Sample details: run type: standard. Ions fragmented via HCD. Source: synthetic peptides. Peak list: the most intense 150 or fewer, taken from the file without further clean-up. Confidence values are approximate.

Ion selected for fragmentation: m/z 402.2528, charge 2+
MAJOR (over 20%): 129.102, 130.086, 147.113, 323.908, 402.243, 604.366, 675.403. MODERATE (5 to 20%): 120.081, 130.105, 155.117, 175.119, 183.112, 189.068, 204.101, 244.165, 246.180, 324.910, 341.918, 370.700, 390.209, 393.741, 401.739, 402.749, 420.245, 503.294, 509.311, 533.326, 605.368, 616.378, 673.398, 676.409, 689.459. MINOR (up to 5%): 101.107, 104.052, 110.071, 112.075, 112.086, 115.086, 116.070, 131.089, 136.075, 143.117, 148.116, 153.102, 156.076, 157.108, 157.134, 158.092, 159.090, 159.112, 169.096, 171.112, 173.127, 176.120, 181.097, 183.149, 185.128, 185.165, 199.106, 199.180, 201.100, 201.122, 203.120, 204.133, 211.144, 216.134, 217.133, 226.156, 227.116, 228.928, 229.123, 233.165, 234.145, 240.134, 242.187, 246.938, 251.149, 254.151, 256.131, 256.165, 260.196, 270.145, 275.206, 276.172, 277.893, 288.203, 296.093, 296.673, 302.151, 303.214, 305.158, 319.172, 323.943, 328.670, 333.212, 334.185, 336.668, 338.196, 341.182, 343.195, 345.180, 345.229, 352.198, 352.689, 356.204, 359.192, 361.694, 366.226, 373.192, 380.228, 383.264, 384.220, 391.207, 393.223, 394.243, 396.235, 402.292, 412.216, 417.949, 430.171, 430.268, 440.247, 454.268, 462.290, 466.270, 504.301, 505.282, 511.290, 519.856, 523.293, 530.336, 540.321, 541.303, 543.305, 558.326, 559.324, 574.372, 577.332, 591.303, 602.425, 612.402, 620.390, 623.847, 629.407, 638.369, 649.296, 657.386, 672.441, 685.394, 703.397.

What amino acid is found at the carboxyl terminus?
Residue: lysine (K).

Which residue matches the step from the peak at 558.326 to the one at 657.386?
The residue mass of valine (V) is 99.068, which matches the gap of 99.060.

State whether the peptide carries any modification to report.
No, none.

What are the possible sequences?
KAALSSVK
Confidence: 99%

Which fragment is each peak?
101.107 [a1] | 129.102 [y1-H2O] | 130.086 [y1-NH3] | 130.105 [y1-H2O 13C] | 131.089 [y1-NH3 13C] | 147.113 [y1] | 148.116 [y1 13C] | 183.112 [b2-NH3] | 246.180 [y2] | 254.151 [b3-NH3] | 256.165 [internal AAL] | 333.212 [y3] | 343.195 [internal AALS] | 359.192 [internal ALSS] | 393.741 [p-NH3++] | 394.243 [p-NH3++ 13C] | 420.245 [y4] | 454.268 [b5-NH3] | 533.326 [y5] | 540.321 [b6-H2O] | 541.303 [b6-NH3] | 558.326 [b6] | 604.366 [y6] | 605.368 [y6 13C] | 657.386 [b7] | 675.403 [y7] | 676.409 [y7 13C]